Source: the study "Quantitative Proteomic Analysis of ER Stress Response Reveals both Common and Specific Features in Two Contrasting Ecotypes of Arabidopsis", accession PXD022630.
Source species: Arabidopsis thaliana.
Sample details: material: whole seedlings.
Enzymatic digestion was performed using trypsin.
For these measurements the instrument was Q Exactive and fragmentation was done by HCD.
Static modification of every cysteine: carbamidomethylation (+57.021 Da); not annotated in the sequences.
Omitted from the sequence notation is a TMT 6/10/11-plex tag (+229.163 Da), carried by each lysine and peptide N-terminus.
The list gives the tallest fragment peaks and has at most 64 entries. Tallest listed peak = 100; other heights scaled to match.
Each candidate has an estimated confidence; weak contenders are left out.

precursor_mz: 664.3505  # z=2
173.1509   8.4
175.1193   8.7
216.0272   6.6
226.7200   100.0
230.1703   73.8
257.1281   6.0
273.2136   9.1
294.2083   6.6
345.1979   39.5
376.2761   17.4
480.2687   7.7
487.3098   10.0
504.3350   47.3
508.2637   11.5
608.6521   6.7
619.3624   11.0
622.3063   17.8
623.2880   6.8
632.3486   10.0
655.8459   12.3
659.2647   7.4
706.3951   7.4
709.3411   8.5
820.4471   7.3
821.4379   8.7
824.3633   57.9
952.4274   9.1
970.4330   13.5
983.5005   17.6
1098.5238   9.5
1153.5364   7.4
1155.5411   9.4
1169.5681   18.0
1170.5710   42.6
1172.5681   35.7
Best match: DYNSDQK
How sure: 90%
Molecular formula: C51[13C]8H92N12[15N]2O20
Calculated monoisotopic mass: 1326.6821 Da
Precursor mass error: +3.2 ppm
Share of listed intensity explained: 50%
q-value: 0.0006
Peak labels: cleaved tag = 230.1703, b1 = 345.1979, y1 = 376.2761, a2 = 480.2687, y2-NH3 = 487.3098, y2 = 504.3350, b2 = 508.2637, y3 = 619.3624, b3 = 622.3063, y4 = 706.3951, b4 = 709.3411, b5 = 824.3633, b6 = 952.4274, y6 = 983.5005